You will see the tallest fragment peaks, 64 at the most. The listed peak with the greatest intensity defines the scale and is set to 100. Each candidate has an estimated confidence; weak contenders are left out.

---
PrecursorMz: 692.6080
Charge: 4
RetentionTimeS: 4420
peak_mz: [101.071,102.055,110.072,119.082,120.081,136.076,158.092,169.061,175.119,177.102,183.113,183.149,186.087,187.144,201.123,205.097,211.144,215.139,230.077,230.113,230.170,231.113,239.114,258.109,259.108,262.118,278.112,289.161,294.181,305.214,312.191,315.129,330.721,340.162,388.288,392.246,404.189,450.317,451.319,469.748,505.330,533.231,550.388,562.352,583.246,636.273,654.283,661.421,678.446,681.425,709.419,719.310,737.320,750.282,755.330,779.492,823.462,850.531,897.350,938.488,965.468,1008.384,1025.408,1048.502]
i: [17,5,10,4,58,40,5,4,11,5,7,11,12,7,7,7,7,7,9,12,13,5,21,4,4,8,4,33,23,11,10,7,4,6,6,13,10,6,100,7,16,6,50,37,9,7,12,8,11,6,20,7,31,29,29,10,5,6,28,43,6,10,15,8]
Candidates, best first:
1) THTQDATPLTLGQEFGGYATQVK[TMTpro]: 99%
Modified residues: a TMTpro tag on K23; Error: -4.3 ppm; Matched intensity: 62%; Bond coverage: 11 of 22; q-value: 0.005; Residues the ladder does not order: T1-H2, Q4-D5, P8-L9, T10-Y18
Fragment assignments: 101.071 immonium Q | 102.055 immonium E | 110.072 immonium H | 120.081 immonium F | 136.076 immonium Y | 158.092 GQ-CO internal | 177.102 FG-CO internal | 183.149 PL-CO internal | 186.087 GQ internal | 187.144 LT-CO internal | 205.097 FG internal | 211.144 PL internal | 215.139 LT internal | 230.113 TQ internal | 239.114 b2 | 258.109 QE internal | 262.118 FGG internal | 278.112 GGY internal | 294.181 TPL-H2O internal | 305.214 whole tag | 312.191 TPL internal | 315.129 QDA internal | 340.162 b3 | 451.319 y1 | 550.388 y2 | 583.246 b5 | 636.273 b6-H2O | 654.283 b6 | 661.421 y3-NH3 | 678.446 y3 | 737.320 b7-H2O | 755.330 b7 | 779.492 y4 | 850.531 y5 | 965.468 b9 | 1048.502 b10-H2O

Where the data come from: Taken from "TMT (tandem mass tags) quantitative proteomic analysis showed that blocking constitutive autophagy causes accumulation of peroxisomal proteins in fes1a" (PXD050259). In terms of species, the sample is from Arabidopsis thaliana. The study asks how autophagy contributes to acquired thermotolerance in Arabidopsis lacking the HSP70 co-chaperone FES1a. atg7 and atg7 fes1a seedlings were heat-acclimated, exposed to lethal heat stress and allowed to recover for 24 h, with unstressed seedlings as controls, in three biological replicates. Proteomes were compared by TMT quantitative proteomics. Recorded for this sample: material: seedlings; medium: MS solid medium. For digestion, trypsin was used. Recorded with HCD fragmentation (instrument: Q Exactive HF).